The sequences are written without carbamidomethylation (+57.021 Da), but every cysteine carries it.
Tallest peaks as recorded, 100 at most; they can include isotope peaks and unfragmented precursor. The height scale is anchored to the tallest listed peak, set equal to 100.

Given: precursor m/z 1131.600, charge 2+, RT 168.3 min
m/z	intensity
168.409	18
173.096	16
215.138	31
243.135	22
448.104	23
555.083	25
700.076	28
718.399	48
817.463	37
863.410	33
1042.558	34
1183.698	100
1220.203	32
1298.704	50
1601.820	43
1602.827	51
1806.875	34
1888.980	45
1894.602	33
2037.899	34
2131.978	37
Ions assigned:
215.138  a2
243.135  b2
718.399  y6
817.463  y7
1183.698  y11
1298.704  y12
1601.820  y15
1602.827  y15 isotope
1888.980  y18-H2O
Candidate: ELLTGFSSEDGPIVVTIDEIK - 0.90
Molecular formula: C101H164N22O36
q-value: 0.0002
Protein match: Activator of Hsp90 ATPase AHSA1-like N-terminal domain-containing protein (ahsa-1, Q93168)
Residues: 42-62
Species: Caenorhabditis elegans
Observed mass: 2261.185 Da
Residues the ladder does not order: E1-L2, L3-F6, S7-E9, G11-V14, T16-K21

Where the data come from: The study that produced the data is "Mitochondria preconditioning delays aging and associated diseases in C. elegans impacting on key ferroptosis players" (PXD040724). Organism of origin: Caenorhabditis elegans. Recorded for this sample: material: whole worms; extract: tryptic digest of worm lysate. Peptides were generated by digestion with trypsin. The instrument was Q Exactive.